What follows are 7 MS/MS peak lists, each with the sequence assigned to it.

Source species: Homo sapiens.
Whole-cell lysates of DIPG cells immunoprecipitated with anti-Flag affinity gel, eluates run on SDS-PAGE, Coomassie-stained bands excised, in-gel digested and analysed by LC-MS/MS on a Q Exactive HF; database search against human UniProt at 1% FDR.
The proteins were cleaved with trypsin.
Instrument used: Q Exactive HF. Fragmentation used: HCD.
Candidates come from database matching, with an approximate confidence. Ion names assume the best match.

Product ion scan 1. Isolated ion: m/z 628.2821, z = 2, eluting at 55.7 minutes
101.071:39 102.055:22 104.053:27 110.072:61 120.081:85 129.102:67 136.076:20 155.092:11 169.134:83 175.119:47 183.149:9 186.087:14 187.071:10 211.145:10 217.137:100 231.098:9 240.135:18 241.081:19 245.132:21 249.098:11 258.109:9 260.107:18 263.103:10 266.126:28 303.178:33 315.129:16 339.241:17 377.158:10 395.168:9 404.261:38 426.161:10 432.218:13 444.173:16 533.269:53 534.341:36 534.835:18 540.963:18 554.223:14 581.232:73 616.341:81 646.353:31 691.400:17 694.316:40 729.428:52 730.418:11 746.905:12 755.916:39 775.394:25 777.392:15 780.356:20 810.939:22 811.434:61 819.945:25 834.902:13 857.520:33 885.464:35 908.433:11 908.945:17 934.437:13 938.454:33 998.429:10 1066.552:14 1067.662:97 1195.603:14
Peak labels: 175.12 = y1 +R, 780.36 = y6, 998.43 = y8 +AM(ox), 934.44 = y8-CH4SO, 104.05 = immonium M, 136.08 = immonium Y
Candidate: AWAM(ox)YVDNNR, 90%
Modifications: oxidation on M4 | Mass error: +3.6 ppm | Bond coverage: 3 of 9

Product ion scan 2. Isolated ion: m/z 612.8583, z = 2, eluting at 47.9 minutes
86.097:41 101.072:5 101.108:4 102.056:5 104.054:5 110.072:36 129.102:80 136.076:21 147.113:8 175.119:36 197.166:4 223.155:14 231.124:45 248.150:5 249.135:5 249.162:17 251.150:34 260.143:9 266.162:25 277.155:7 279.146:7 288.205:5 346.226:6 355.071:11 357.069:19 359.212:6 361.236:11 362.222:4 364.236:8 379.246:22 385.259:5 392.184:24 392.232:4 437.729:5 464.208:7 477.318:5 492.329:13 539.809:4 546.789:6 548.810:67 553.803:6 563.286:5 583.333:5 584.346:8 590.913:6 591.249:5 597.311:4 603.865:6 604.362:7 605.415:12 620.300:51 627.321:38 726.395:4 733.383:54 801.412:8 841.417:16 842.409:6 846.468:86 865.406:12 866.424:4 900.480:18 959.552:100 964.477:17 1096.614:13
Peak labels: 175.12 = y1 +R, 464.21 = y4 +SSD, 620.30 = y6 +GV, 733.38 = y7 +I, 846.47 = y8 +L, 959.55 = y9 +L, 1096.61 = y10 +H, 548.81 = y10²⁺, 266.16 = b2 +KH, 379.25 = b3 +L, 492.33 = b4 +L, 605.42 = b5 +I, 539.81 = y10-H2O²⁺, 248.15 = b2-H2O, 249.14 = b2-NH3, 361.24 = b3-H2O, 362.22 = b3-NH3, 101.11 = a1, 223.16 = int. HL-CO, 251.15 = int. HL, 364.24 = int. HLL, 477.32 = int. HLLI, 86.10 = immonium L/I, 110.07 = immonium H
Candidate: KHLLIGVSSDR, 99%
Modifications: none | Mass error: +2.8 ppm | Bond coverage: 7 of 10 | Protein's organism: Homo sapiens

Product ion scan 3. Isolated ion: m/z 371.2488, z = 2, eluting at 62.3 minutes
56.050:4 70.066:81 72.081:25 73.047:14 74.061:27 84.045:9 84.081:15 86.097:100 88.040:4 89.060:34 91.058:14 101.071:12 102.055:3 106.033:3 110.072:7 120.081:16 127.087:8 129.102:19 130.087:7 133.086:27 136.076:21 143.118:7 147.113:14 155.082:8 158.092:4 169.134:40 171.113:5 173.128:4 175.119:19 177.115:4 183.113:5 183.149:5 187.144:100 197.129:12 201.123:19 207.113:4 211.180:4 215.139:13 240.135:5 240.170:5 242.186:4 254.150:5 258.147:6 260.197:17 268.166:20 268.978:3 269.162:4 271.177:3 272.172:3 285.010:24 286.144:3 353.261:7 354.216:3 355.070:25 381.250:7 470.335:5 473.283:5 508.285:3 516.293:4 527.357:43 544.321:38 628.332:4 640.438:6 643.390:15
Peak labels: 147.11 = y1 +K, 260.20 = y2 +L, 470.34 = y4 +PI, 527.36 = y5 +G, 640.44 = y6 +L, 215.14 = b2 +TL, 129.10 = y1-H2O, 130.09 = y1-NH3, 242.19 = y2-H2O, 197.13 = b2-H2O, 254.15 = b3-H2O, 74.06 = a1, 187.14 = a2, 127.09 = int. GP-CO, 143.12 = int. LG-CO, 155.08 = int. GP, 171.11 = int. LG, 268.17 = int. LGP, 381.25 = int. LGPI, 70.07 = immonium P, 84.08 = immonium K-NH3, 86.10 = immonium L/I
Candidate: TLGPILK, 99%
Modifications: none | Mass error: +4.6 ppm | Bond coverage: 5 of 6 | Protein's organism: Homo sapiens

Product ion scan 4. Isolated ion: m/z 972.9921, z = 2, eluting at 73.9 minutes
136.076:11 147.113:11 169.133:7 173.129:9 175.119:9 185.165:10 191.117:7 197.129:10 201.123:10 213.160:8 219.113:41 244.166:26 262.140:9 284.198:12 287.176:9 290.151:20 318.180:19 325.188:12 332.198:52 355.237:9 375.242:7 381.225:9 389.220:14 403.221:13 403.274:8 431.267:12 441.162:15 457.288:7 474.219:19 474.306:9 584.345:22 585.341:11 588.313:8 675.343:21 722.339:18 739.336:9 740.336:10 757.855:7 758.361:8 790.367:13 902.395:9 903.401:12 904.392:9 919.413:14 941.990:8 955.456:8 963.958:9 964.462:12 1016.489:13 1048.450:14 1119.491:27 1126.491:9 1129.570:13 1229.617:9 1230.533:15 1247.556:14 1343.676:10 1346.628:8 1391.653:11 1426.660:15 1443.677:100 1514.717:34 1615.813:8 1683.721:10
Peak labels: 147.11 = y1 +K, 318.18 = y3 +NG, 588.31 = y6 +GNV, 675.34 = y7 +S, 790.37 = y8 +D, 919.41 = y9 +E, 1048.45 = y10 +E, 1119.49 = y11 +A, 1247.56 = y12 +Q, 1346.63 = y13 +V, 1443.68 = y14 +P, 722.34 = y14²⁺, 1514.72 = y15 +A, 757.86 = y15²⁺, 219.11 = b2 +FA, 332.20 = b3 +L, 431.27 = b4 +V, 902.40 = y9-NH3, 1230.53 = y12-NH3, 1426.66 = y14-NH3, 191.12 = a2, 403.27 = a4, 964.46 = precursor-NH3²⁺, 169.13 = int. PV-CO, 185.17 = int. LV-CO, 197.13 = int. PV, 213.16 = int. LV, 284.20 = int. ALV, 325.19 = int. PVQ, 355.24 = int. ALVA, 758.36 = y15²⁺+i
Candidate: FALVAPVQAEEDSGNVNGK, 99%
Modifications: none | Mass error: +5.5 ppm | Bond coverage: 14 of 18 | Protein's organism: Homo sapiens

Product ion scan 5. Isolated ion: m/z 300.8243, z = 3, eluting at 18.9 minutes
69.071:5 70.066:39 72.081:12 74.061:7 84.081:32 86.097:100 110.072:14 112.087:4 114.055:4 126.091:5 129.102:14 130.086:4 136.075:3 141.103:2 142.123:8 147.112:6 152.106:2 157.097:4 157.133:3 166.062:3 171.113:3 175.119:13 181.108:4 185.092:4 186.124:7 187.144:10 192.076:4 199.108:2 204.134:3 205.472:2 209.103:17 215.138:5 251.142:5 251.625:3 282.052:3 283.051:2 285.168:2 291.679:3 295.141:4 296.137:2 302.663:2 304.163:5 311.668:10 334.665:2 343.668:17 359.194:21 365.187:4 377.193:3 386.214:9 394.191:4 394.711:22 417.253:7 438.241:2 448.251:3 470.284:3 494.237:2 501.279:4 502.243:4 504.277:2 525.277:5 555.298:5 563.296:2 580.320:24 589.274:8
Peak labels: 147.11 = y1 +K, 74.06 = y1²⁺, 365.19 = y3 +AM(ox), 502.24 = y4 +H, 251.63 = y4²⁺, 589.27 = y5 +S, 295.14 = y5²⁺, 343.67 = y6²⁺ +P, 394.19 = y7²⁺ +T, 215.14 = b2 +IT, 304.16 = b6²⁺, 129.10 = y1-H2O, 130.09 = y1-NH3, 438.24 = y4-CH4SO, 525.28 = y5-CH4SO, 311.67 = y6-CH4SO²⁺, 334.67 = y6-H2O²⁺, 187.14 = a2, 157.10 = int. PS-CO, 171.11 = int. TP-CO, 181.11 = int. HA-CO, 185.09 = int. PS, 199.11 = int. TP, 209.10 = int. HA, 296.14 = int. SHA, 70.07 = immonium P, 84.08 = immonium K-NH3, 86.10 = immonium L/I, 110.07 = immonium H
Candidate: ITPSHAM(ox)K, 99%
Modifications: oxidation on M7 | Mass error: -2.7 ppm | Bond coverage: 7 of 7 | Protein's organism: Homo sapiens

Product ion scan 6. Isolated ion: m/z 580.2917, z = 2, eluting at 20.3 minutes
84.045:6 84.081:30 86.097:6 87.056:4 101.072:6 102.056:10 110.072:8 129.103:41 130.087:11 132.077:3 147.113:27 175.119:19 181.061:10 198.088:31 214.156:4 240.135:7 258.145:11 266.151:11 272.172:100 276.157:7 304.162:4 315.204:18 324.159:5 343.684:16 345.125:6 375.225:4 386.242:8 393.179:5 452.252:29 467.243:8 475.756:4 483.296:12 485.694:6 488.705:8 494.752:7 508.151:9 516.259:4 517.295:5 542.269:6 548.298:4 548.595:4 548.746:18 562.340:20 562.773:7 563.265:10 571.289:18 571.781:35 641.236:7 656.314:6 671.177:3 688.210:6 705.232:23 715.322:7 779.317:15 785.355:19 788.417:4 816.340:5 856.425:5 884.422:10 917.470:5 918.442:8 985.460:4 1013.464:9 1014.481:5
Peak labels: 147.11 = y1 +K, 276.16 = y2 +E, 375.23 = y3 +V, 542.27 = b5, 656.31 = b6 +N, 785.36 = b7 +E, 393.18 = b7²⁺, 884.42 = b8 +V, 1013.46 = b9 +E, 129.10 = y1-H2O, 130.09 = y1-NH3, 258.15 = y2-H2O, 856.43 = y8-H2O, 985.46 = y9-H2O, 571.29 = precursor-H2O²⁺, 571.78 = precursor-NH3²⁺, 84.05 = immonium E-H2O, 84.08 = immonium K-NH3, 87.06 = immonium N, 101.07 = immonium Q, 102.06 = immonium E
Candidate: REGAQNEVEK, 99%
Modifications: none | Mass error: +5.1 ppm | Bond coverage: 5 of 9 | Protein's organism: Homo sapiens

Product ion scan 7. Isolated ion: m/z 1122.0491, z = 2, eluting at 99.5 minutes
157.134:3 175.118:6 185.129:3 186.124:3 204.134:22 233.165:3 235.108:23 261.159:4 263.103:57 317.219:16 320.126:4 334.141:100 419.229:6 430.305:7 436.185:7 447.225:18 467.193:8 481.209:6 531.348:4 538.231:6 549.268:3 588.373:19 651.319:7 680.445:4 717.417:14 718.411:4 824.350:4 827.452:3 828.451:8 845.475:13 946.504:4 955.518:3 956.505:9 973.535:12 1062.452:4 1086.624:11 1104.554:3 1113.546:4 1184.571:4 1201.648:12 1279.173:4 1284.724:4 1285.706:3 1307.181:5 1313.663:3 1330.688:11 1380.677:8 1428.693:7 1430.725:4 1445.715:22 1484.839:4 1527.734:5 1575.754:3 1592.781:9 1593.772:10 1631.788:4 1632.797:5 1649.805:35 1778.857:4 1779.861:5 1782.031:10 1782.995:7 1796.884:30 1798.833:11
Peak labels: 204.13 = y2 +GK, 317.22 = y3 +L, 430.31 = y4 +L, 531.35 = y5 +T, 588.37 = y6 +G, 717.42 = y7 +E, 845.48 = y8 +Q, 973.54 = y9 +Q, 1086.62 = y10 +L, 1201.65 = y11 +D, 1330.69 = y12 +E, 1445.72 = y13 +D, 1592.78 = y14 +F, 1649.81 = y15 +G, 1796.88 = y16 +F, 263.10 = b2 +DF, 334.14 = b3 +A, 447.23 = b4 +I, 651.32 = b6 +FG, 186.12 = y2-H2O, 828.45 = y8-NH3, 955.52 = y9-H2O, 956.51 = y9-NH3, 1313.66 = y12-NH3, 1428.69 = y13-NH3, 1575.75 = y14-NH3, 1631.79 = y15-H2O, 1778.86 = y16-H2O, 1779.86 = y16-NH3, 235.11 = a2, 419.23 = a4, 1113.55 = precursor-NH3²⁺, 157.13 = int. AI-CO, 185.13 = int. AI, 233.17 = int. IF-CO, 261.16 = int. IF, 320.13 = int. GFD, 467.19 = int. FGFD, 1593.77 = y14+i, 1632.80 = y15-H2O+i
Candidate: DFAIFGFDEDLQQEGTLLGK, 99%
Modifications: none | Mass error: +1.9 ppm | Bond coverage: 17 of 19 | Protein's organism: Homo sapiens